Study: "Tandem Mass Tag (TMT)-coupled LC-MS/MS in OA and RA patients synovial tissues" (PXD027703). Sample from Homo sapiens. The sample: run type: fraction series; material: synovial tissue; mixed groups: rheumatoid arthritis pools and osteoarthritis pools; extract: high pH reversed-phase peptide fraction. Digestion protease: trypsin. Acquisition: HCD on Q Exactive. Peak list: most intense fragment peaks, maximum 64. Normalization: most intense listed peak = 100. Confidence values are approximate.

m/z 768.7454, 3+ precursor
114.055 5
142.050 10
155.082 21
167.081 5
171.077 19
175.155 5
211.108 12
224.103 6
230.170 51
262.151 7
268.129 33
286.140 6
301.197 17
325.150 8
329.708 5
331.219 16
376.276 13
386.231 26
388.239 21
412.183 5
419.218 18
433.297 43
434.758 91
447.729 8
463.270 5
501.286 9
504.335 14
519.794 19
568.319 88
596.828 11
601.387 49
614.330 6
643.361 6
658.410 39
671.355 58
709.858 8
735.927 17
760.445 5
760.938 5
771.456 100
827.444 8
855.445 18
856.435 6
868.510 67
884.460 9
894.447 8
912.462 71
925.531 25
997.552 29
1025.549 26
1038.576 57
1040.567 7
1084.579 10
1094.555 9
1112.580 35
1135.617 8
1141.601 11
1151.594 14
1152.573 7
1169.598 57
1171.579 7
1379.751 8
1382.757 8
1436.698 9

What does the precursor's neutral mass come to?
2303.214 Da, which is the difference m/z − 1.00728 multiplied by 3.

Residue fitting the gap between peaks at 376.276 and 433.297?
The difference is 57.021, which corresponds to glycine (G), residue mass 57.021.

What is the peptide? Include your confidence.
[TMT6plex]-TGP[Oxidation]P[Oxidation]GPSGISGPP[Oxidation]GPP[Oxidation]GPAGK[TMT6plex], probability 0.90

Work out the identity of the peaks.
y1 376.276; y2 433.297; y3 504.335; y4 601.387; y4^2+ 301.197; y5 658.410; y5^2+ 329.708; y6 771.456; y6^2+ 386.231; y7 868.510; y7^2+ 434.758; y8 925.531; y8^2+ 463.270; y9 1038.576; y9^2+ 519.794; y10^2+ 568.319; y11^2+ 596.828; b1 331.219; b2 388.239; b3 501.286; b4 614.330; b5 671.355; b7 855.445; b8 912.462; b9 1025.549; b10 1112.580; b11 1169.598; b8-H2O 894.447; b11-H2O 1151.594; a5 643.361; a7 827.444; a9 997.552; a10 1084.579; a11 1141.601; int. GP 155.082; int. GP[Oxidation] 171.077; int. PP[Oxidation] 211.108; int. P[Oxidation]GP 268.129; int. GPP[Oxidation]G 325.150; int. P[Oxidation]GPSG 412.183; whole tag 230.170

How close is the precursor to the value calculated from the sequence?
Theoretical m/z 768.7461; mass error -0.8 ppm.

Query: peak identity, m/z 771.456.
That peak, m/z 771.456, is y6: the last 6 residues (PGPAGK), charge 1+.